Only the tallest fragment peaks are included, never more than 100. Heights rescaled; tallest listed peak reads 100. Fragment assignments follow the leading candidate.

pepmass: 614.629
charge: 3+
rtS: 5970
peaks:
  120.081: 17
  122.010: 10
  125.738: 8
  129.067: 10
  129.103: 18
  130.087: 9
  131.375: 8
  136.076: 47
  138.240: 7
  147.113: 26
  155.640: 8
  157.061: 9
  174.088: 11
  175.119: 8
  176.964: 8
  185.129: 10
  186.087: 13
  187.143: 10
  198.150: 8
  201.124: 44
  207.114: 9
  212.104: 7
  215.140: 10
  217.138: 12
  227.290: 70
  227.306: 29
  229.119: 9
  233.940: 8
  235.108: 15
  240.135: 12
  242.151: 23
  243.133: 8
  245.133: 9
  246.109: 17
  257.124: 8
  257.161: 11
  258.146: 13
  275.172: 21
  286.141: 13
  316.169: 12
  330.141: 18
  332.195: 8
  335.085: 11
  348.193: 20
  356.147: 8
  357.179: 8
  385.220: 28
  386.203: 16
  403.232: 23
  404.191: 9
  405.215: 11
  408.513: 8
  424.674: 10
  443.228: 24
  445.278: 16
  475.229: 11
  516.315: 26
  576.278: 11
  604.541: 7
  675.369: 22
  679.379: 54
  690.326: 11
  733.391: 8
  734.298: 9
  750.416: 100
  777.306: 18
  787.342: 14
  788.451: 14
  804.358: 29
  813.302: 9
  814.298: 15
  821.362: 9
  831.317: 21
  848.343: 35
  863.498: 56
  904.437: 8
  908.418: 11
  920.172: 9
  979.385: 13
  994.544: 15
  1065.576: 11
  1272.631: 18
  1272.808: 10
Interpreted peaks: 147.113 = y1 +K, 275.172 = y2 +Q, 403.232 = y3 +Q, 516.315 = y4 +L, 679.379 = y5 +Y, 750.416 = y6 +A, 863.498 = y7 +I, 994.544 = y8 +M, 1065.576 = y9 +A, 330.141 = b3 +NSQ, 443.228 = b4 +L, 777.306 = b7 +C[Methylthio]GQ, 848.343 = b8 +A, 979.385 = b9 +M, 129.103 = y1-18, 130.087 = y1-17, 257.161 = y2-18, 258.146 = y2-17, 385.220 = y3-18, 386.203 = y3-17, 733.391 = y6-17, 831.317 = b8-17, 174.088 = a2, 185.129 = IA internal, 186.087 = GQ internal, 207.114 = AY-28 internal, 217.138 = MI-28 internal, 235.108 = AY internal, 242.151 = QL internal, 245.133 = MI internal, 257.124 = QQ internal, 316.169 = AMI internal, 335.085 = C[Methylthio]GQ internal, 348.193 = IAY internal, 405.215 = YLQ internal, 136.076 = immonium Y
Best hit: NSQLC[Methylthio]GQAMIAYLQQK, secure
Matched intensity: 55%
Backbone bonds with an ion: 11 of 15
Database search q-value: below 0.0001
Measured neutral mass: 1840.865 Da
Stretches of unproven order: N1-Q3, C5-Q7

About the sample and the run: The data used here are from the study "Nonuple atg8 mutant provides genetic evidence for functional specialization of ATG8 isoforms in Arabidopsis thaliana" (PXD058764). The sample derives from Arabidopsis thaliana. Conditions of this sample: strain: Col-0; material: seedlings, 7-day-old; extract: streptavidin pull-down of biotinylated proteins, on-bead trypsin digest. Proteins were digested with trypsin. Instrument and fragmentation method: Orbitrap Exploris 480, HCD.